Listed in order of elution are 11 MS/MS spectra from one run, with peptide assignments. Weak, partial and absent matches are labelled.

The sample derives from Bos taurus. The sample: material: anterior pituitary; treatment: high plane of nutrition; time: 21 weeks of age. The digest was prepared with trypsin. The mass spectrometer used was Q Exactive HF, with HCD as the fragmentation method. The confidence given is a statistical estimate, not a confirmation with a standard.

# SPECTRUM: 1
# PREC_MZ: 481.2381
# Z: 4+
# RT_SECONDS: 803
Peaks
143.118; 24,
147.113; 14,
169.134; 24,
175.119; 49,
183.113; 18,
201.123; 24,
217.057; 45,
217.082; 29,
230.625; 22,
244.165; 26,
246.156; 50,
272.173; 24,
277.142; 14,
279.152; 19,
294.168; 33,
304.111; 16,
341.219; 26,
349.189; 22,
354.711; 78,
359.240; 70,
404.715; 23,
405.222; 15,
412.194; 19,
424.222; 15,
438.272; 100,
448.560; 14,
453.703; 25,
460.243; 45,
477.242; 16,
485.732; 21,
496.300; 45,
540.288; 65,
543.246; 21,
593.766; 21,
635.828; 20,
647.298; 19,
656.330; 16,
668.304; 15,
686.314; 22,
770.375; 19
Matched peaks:
m/z 175.119: y1
m/z 246.156: y2
m/z 359.240: y3
m/z 412.194: b4
m/z 485.732: y8^2
m/z 496.300: y4
m/z 540.288: b5
m/z 543.246: y9^2
m/z 593.766: y10^2
m/z 656.330: y5
m/z 770.375: y6
Suggested sequence: D(-18.01)GTRKPVTDAENC(+57.02)HLAR (confidence 0.50) or DGT(-18.01)RKPVTDAENC(+57.02)HLAR (confidence 0.35) or anything else (confidence 0.15)
Protein: Serotransferrin (TF, Q29443)
Location: 591-607

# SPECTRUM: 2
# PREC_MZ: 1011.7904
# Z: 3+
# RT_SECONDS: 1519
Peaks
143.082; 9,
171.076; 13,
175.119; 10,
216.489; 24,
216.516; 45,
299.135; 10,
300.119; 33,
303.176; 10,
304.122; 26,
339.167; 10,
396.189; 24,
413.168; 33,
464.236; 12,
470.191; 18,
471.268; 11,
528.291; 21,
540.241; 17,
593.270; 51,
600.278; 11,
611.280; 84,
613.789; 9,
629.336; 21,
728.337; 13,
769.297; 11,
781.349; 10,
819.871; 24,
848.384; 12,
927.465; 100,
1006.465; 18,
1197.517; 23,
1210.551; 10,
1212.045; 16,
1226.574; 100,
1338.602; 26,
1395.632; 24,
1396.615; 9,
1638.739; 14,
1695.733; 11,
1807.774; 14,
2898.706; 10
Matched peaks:
m/z 143.082: int(P(+15.99)G-CO)
m/z 171.076: int(P(+15.99)G)
m/z 175.119: y1
m/z 299.135: int(QGP(+15.99))
m/z 300.119: int(P(+15.99)GE)
m/z 303.176: y3
m/z 339.167: int(PP(+15.99)GA)
m/z 396.189: b5
m/z 413.168: int(P(+15.99)P(+15.99)GE)
m/z 464.236: y10^2
m/z 470.191: int(P(+15.99)GEP(+15.99)G)
m/z 471.268: y5
m/z 528.291: y6
m/z 540.241: b7
m/z 593.270: b8-H2O
m/z 600.278: int(P(+15.99)GPQGF)
m/z 611.280: b8
m/z 613.789: y13^2
m/z 629.336: y7
m/z 781.349: b10
m/z 819.871: y17^2
m/z 848.384: y18^2
m/z 927.465: y10
m/z 1006.465: b12
m/z 1210.551: b14
m/z 1212.045: y25^2
m/z 1226.574: y13
m/z 1338.602: b15
m/z 1395.632: b16
m/z 1638.739: y17
m/z 1807.774: b20
Suggested sequence: GPP(+15.99)GASGAP(+15.99)GPQGFQGP(+15.99)P(+15.99)GEP(+15.99)GEP(+15.99)GQTGPAGAR (confidence 0.50) or GP(+15.99)PGASGAP(+15.99)GPQGFQGP(+15.99)P(+15.99)GEP(+15.99)GEP(+15.99)GQTGPAGAR (confidence 0.25) or anything else (confidence 0.25)

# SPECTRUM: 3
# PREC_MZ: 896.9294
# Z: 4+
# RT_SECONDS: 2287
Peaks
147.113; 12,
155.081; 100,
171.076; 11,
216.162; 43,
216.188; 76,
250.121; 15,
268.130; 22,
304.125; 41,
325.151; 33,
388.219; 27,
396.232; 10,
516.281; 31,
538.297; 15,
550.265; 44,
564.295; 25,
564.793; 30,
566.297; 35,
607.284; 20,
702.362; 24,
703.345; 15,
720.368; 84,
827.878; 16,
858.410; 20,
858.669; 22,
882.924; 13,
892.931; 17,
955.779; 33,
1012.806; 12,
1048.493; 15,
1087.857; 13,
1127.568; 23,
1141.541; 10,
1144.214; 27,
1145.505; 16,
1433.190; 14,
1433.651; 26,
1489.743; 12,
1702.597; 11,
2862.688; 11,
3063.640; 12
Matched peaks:
m/z 147.113: y1
m/z 155.081: b2
m/z 171.076: int(P(+15.99)G)
m/z 250.121: b3-H2O
m/z 268.130: b3
m/z 325.151: b4
m/z 388.219: y4
m/z 516.281: y6
m/z 550.265: b6
m/z 564.295: y12^2
m/z 564.793: y12^2 M+1
m/z 566.297: int(P(+15.99)GPQGL)
m/z 607.284: b7
m/z 702.362: b8-H2O
m/z 703.345: b8-NH3
m/z 720.368: b8
m/z 858.410: y37^4
m/z 955.779: y31^3
m/z 1048.493: y22^2
m/z 1127.568: y12
m/z 1141.541: y24^2
m/z 1144.214: y37^3
m/z 1433.190: y31^2
m/z 1489.743: b17
Suggested sequence: GPP(+15.99)GPQGLP(+15.99)GLAGTAGEP(+15.99)GRDGNPGSDGLP(+15.99)GRDGAP(+15.99)GAK (confidence 0.15) or GPP(+15.99)GPQGLP(+15.99)GLAGTAGEPGRDGNP(+15.99)GSDGLP(+15.99)GRDGAP(+15.99)GAK (confidence 0.15) or anything else (confidence 0.70)

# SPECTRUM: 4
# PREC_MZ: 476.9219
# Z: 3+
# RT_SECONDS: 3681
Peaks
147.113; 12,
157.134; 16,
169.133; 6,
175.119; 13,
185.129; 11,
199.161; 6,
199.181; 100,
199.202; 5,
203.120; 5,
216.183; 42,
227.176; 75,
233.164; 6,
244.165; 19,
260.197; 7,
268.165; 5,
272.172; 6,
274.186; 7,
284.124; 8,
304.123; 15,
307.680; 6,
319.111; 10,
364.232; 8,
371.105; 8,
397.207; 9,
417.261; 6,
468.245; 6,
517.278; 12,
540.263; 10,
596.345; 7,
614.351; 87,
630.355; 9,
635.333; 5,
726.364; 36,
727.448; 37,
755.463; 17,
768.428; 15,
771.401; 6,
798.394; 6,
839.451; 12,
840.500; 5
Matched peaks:
m/z 175.119: y1
m/z 274.186: y2
m/z 417.261: b3
m/z 517.278: y4
m/z 630.355: y5
m/z 635.333: b5
m/z 798.394: b6
Suggested sequence: RFLMSYLNEVR with an M+1 precursor (confidence 0.85) or anything else (confidence 0.15)
Mods: none
Intensity explained: 9%
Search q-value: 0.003
Protein: Transforming growth factor-beta receptor-associated protein 1 (TGFBRAP1, A7MB11)
Location: 426-436

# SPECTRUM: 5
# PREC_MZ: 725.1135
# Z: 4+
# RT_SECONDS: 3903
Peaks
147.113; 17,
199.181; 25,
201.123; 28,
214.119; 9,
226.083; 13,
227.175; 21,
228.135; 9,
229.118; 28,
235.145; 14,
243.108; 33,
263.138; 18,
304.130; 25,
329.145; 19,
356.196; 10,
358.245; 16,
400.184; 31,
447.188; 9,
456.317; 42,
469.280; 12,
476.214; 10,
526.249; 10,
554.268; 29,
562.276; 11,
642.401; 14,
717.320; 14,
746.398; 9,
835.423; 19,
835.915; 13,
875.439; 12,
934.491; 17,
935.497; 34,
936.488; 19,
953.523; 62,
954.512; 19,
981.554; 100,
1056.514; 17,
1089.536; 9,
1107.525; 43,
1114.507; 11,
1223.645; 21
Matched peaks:
m/z 476.214: b4
m/z 835.423: y15^2
m/z 935.497: y8-H2O
m/z 936.488: y8-NH3
m/z 953.523: y8
m/z 1114.507: b10
m/z 1223.645: y11
Suggested sequence: SMKEPLDAQNIPDSFGNVPPEMKPVR with an M+1 precursor (confidence 0.60) or anything else (confidence 0.40)

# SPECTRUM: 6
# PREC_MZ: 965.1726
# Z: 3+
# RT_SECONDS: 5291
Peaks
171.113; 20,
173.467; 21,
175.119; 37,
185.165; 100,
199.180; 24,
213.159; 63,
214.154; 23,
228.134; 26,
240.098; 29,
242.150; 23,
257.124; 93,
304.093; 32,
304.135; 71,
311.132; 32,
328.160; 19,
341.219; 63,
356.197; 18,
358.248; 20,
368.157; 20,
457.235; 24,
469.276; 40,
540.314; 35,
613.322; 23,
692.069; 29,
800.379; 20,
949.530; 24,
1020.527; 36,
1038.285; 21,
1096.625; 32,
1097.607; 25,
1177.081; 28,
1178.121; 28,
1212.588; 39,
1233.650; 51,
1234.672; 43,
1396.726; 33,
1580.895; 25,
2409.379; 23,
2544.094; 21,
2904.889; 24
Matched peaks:
m/z 175.119: y1
m/z 185.165: a2
m/z 213.159: b2
m/z 257.124: int(QAG)
m/z 328.160: int(QQA)
m/z 341.219: b3
m/z 469.276: b4
m/z 540.314: b5
m/z 949.530: y8
m/z 1020.527: y18^2
m/z 1096.625: y9
m/z 1177.081: y21^2
m/z 1233.650: y10
m/z 1396.726: y11
Suggested sequence: LVQQAGQQADSSVALYHFNASLYLLR with an M+1 precursor (confidence 0.90)
Mods: none
Intensity explained: 48%
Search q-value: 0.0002
Protein: MYB binding protein 1a (MYBBP1A, E1BKX3)
Location: 918-943

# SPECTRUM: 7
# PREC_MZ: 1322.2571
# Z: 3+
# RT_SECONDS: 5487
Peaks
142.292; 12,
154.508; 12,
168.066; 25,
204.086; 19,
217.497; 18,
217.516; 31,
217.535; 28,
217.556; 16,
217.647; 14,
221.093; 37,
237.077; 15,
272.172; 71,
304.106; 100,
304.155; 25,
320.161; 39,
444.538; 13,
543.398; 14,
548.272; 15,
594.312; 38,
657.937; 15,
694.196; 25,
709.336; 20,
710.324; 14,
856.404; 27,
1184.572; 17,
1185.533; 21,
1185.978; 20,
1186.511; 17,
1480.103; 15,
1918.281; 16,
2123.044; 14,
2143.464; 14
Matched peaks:
m/z 221.093: b2
m/z 272.172: y2
m/z 320.161: b3
m/z 548.272: b5
m/z 594.312: y5
m/z 709.336: y6
m/z 856.404: y7
m/z 1184.572: y10
Suggested sequence: YGVLDTNIENMELTPLEQDDEEDDNTLFDANHPR with an M+2 precursor (confidence 0.90)
Mods: none
Intensity explained: 34%
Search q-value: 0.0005
Protein: Transmembrane protein 157 (FAM174A, G3MYS9)
Location: 159-192

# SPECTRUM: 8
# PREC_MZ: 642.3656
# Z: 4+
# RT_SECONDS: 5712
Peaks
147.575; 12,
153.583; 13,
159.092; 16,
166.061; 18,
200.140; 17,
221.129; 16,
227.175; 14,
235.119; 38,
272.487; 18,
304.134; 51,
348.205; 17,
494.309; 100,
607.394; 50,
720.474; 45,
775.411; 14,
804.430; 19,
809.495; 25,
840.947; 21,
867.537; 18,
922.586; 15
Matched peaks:
m/z 227.175: int(LL)
m/z 235.119: int(PH)
m/z 348.205: int(LPH)
m/z 494.309: y4
m/z 607.394: y5
m/z 720.474: y6
m/z 809.495: b8
m/z 840.947: b16-NH3^2
m/z 867.537: y7
m/z 922.586: b9
Suggested sequence: RAALLNAVLHSAYSETFLLPHLK with an M+2 precursor (confidence 0.90)
Mods: none
Intensity explained: 64%
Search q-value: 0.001
Protein: Nucleolar protein 11 (NOL11, Q3MHH2)
Location: 583-605

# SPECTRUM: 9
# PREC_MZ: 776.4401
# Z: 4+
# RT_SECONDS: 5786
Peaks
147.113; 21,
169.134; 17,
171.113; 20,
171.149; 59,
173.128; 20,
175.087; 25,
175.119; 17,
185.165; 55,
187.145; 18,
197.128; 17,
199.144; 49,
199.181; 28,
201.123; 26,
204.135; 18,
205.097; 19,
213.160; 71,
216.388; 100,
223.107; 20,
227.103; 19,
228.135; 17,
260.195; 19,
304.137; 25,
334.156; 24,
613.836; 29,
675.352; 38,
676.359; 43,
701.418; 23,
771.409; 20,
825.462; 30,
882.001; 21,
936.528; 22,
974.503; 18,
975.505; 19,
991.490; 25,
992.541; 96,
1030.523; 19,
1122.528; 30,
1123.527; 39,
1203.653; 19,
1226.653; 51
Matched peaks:
m/z 147.113: y1
m/z 171.149: a2
m/z 187.145: y3^2
m/z 199.144: b2
m/z 260.195: y2
m/z 701.418: y7
m/z 825.462: y17^2
m/z 882.001: y18^2
Suggested sequence: VVLKN(+0.98)KDDQVTVIGAGVTLHEALAAADLLK (confidence 0.45) or VVLKNKDDQ(+0.98)VTVIGAGVTLHEALAAADLLK (confidence 0.10) or anything else (confidence 0.45)

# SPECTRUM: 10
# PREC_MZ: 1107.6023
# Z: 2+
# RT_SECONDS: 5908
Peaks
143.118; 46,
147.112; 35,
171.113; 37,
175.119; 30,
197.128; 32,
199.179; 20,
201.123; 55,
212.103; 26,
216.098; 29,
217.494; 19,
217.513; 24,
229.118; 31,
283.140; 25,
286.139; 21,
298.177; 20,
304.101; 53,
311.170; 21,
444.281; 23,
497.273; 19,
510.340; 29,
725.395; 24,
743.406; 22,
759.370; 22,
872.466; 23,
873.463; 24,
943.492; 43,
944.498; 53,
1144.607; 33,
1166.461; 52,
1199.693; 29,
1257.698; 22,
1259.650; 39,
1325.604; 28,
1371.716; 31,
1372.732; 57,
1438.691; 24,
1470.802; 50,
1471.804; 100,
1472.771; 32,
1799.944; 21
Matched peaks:
m/z 147.112: y1
m/z 201.123: b2
m/z 497.273: b5-H2O
m/z 510.340: y4
m/z 1371.716: y11
m/z 1470.802: y12
m/z 1471.804: y12 M+1
Suggested sequence: VTVNTNIVDLNDYLQHILK with an M+2 precursor (confidence 0.45) or VTVNTNIVDLN(+0.98)DYLQHILK with an M+1 precursor (confidence 0.10) or VTVNTN(+0.98)IVDLNDYLQHILK with an M+1 precursor (confidence 0.10) or VTVNTNIVDLNDYLQ(+0.98)HILK with an M+1 precursor (confidence 0.10) or anything else (confidence 0.25)

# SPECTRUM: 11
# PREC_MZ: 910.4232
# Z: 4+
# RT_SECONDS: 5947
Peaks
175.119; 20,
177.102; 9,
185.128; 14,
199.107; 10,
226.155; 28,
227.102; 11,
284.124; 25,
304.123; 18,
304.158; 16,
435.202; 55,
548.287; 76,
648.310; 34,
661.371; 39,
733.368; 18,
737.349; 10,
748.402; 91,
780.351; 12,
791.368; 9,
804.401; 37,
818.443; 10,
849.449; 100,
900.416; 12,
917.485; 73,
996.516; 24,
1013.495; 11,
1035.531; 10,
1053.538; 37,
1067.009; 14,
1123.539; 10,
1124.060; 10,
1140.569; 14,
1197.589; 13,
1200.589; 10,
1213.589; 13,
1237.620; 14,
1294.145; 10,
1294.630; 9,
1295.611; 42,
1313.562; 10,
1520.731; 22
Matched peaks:
m/z 175.119: y1
m/z 185.128: b2
m/z 304.158: y2
m/z 435.202: y3
m/z 548.287: y4
m/z 661.371: y5
m/z 748.402: y6
m/z 849.449: y7
m/z 996.516: y8
m/z 1035.531: y9-H2O
m/z 1053.538: y9
m/z 1123.539: y10-NH3
m/z 1140.569: y10
m/z 1197.589: y11
m/z 1313.562: b24-NH3^2
Suggested sequence: LADQC(+305.07)TGLQGFLVFHSFGGGTGSGFTSLLMER (confidence 0.30) or anything else (confidence 0.70)